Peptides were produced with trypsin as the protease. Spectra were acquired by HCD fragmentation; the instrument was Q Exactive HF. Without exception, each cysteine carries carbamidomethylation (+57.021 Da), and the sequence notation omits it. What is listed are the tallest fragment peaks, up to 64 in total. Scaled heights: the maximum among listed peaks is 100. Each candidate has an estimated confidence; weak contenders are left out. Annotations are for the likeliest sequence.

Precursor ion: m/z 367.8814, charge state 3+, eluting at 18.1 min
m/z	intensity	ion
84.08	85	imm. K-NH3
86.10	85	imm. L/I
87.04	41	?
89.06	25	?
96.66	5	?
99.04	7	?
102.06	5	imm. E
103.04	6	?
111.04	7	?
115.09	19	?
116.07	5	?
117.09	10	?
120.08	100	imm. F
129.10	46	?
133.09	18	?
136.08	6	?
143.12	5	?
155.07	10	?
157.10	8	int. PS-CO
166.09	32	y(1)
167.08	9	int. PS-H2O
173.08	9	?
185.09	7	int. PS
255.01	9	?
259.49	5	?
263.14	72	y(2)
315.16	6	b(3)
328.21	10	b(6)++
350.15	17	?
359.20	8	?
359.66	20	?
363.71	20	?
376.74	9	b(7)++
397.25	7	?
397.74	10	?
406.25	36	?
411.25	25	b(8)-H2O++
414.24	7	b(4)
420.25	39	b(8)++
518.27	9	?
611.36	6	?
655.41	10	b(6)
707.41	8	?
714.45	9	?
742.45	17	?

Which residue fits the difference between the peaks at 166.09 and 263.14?
With a residue mass of 97.05, proline (P) matches the gap of 97.05.

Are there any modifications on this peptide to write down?
No.

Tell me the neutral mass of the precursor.
1100.622 Da, found by subtracting 1.00728 from the m/z and multiplying the difference by 3.

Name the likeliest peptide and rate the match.
KGEVKLPSPF - 99%